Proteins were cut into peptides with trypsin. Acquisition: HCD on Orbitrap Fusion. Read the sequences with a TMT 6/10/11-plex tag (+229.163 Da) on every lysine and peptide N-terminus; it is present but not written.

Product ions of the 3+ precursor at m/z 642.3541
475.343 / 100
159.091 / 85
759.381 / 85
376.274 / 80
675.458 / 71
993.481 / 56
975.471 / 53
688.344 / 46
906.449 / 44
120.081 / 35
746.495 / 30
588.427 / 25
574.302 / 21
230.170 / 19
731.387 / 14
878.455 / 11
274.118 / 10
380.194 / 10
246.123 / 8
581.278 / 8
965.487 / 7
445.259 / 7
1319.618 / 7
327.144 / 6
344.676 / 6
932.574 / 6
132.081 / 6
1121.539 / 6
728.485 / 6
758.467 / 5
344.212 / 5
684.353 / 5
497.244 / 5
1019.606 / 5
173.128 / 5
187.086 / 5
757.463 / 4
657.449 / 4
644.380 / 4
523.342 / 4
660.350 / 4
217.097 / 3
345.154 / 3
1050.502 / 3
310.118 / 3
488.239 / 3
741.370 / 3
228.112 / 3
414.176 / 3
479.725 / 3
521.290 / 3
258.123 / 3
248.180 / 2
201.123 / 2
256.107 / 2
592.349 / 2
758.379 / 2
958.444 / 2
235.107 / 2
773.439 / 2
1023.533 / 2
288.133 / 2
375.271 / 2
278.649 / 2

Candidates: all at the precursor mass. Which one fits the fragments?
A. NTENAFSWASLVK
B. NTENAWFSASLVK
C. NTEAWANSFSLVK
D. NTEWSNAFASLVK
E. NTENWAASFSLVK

Answer: A

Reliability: 99%
Assigned peaks: 475.343: y2+, 159.091: immonium W, 759.381: b5+, 376.274: y1+, 675.458: y4+, 993.481: b7+, 975.471: b7-H2O+, 688.344: b4+, 906.449: b6+, 120.081: immonium F, 746.495: y5+, 588.427: y3+, 574.302: b3+, 230.170: tag ion, 731.387: a5+, 878.455: a6+, 274.118: int. SW, 246.123: int. SW-CO, 965.487: a7+, 445.259: b2+, 1319.618: b10-H2O+, 327.144: int. SWA-H2O, 932.574: y6+, 728.485: y5-H2O+, 344.212: b1+, 1019.606: y7+, 173.128: int. SL-CO, 657.449: y4-H2O+, 660.350: a4+, 217.097: int. FS-H2O, 345.154: int. SWA, 741.370: b5-H2O+, 258.123: int. WA, 201.123: int. SL, 256.107: int. SW-H2O, 235.107: int. FS